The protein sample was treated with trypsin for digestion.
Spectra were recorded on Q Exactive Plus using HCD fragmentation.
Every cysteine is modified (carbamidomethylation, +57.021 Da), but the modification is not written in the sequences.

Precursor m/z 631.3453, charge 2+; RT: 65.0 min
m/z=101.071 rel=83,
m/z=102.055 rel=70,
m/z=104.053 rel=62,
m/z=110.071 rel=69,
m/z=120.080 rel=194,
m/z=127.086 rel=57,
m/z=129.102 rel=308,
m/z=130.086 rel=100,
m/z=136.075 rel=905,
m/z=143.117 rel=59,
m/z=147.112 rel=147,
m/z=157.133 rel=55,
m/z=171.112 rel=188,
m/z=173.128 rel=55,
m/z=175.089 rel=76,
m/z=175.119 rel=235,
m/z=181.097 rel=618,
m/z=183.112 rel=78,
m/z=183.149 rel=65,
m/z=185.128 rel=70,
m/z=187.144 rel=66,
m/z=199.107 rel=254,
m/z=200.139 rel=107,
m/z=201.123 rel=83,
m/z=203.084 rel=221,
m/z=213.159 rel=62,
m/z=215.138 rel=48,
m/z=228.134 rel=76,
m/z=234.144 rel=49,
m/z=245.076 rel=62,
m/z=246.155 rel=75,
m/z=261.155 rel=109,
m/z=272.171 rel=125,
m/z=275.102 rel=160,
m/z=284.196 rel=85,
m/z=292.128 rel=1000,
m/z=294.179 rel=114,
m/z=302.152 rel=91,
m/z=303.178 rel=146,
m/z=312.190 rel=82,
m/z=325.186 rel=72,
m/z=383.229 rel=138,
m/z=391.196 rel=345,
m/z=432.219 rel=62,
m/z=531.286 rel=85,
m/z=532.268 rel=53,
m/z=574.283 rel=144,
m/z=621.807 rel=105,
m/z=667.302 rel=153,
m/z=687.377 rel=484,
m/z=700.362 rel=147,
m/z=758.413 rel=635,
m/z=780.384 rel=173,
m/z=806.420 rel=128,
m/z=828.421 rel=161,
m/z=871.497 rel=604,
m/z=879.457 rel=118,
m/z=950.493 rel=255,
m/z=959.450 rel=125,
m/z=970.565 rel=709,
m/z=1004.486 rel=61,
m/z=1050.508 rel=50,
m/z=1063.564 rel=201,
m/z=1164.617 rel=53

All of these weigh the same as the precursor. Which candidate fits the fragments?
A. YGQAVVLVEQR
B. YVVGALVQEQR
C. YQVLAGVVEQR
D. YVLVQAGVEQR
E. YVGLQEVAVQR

C fits best. Ion matches (b and y): 4 for A, 3 for B, 10 for C, 4 for D and 2 for E.

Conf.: high, 90%
Annotated peaks: 292.13 b2 | 136.08 immonium Y | 970.57 y9 | 758.41 y7 | 871.50 y8 | 687.38 y6 | 391.20 b3 | 175.12 y1 | 275.10 b2-NH3 | 303.18 y2 | 200.14 internal QV-CO | 284.20 internal VLA | 531.29 y4 | 101.07 immonium Q | 228.13 internal QV | 102.06 immonium E | 185.13 internal LA | 432.22 y3 | 213.16 internal VL | 157.13 internal LA-CO